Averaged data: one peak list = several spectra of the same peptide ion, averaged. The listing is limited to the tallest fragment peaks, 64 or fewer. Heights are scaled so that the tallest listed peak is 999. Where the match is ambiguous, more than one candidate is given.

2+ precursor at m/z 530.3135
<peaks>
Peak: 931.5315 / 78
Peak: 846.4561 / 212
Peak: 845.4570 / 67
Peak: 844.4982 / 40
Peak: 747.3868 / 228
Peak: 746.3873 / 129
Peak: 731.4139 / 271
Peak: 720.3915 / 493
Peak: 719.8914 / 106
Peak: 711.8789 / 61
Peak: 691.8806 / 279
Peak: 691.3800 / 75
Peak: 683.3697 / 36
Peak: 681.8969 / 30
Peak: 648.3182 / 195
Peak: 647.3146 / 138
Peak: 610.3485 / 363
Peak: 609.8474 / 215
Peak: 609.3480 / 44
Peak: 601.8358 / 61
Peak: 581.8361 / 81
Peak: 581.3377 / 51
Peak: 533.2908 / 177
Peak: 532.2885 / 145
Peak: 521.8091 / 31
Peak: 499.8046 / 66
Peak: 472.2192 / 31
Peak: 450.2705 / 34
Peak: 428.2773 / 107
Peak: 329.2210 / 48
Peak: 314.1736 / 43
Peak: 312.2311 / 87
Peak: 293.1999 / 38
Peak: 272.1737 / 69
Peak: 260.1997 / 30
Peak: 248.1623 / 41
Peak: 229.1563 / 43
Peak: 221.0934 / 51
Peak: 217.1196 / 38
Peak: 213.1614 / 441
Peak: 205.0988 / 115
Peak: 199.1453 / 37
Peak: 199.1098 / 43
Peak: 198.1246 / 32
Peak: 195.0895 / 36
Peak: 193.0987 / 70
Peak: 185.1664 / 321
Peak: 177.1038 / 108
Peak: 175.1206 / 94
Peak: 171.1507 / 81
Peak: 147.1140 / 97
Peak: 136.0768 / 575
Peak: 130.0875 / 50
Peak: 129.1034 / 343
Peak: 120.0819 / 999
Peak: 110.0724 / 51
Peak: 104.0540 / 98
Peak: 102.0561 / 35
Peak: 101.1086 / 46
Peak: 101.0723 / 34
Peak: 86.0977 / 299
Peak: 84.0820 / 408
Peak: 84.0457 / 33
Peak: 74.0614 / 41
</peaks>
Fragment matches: 147.11 = y1, 260.20 = y2, 731.41 = y6, 844.50 = y7, 931.53 = y8, 329.22 = b3, 129.10 = y1-H2O, 130.09 = y1-NH3, 198.12 = b2-H2O, 199.11 = b2-NH3, 101.11 = a1, 521.81 = precursor-NH3++, 74.06 = imm T, 84.08 = imm K-NH3, 86.10 = imm L/I
Best match: KSIPTSWLK (prob. 90%)
Molecular formula: C50H82N12O13
Matched intensity: 21%
Backbone bonds with an ion: 5 of 8
Source protein: Ribosomal large subunit pseudouridine synthase E (rluE, P75966)
Species: Escherichia coli
Residues whose order the peaks leave open: P4-W7

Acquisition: The sample comes from Escherichia coli. Fragmentation technique: HCD.